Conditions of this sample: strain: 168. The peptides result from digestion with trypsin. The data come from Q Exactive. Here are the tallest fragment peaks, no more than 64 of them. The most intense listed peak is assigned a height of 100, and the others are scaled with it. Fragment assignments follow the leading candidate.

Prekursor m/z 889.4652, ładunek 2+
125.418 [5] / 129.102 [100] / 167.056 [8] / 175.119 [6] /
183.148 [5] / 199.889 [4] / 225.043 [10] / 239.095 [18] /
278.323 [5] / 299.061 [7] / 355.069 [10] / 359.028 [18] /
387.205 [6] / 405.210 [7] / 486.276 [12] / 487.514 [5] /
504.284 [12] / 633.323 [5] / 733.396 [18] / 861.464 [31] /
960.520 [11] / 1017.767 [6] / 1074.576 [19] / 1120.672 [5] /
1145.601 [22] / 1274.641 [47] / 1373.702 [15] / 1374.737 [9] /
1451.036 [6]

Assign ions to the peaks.
175.119  y1+ +R
733.396  y6+
861.464  y8+ +GA
960.520  y9+ +V
1074.576  y10+ +N
1145.601  y11+ +A
1274.641  y12+ +E
1373.702  y13+ +V
405.210  b3+ +EFK
504.284  b4+ +V
633.323  b5+ +E
387.205  b3-H2O+
486.276  b4-H2O+

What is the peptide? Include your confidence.
EFKVEANVGAPQVAYR
Match probability: 0.99

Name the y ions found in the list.
y1, y6, y8, y9, y10, y11, y12 and y13.

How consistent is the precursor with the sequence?
That is an error of 0.0 ppm, since the calculated m/z is 889.4652.

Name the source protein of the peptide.
Elongation factor G (fusA, P80868), residues 467 to 482.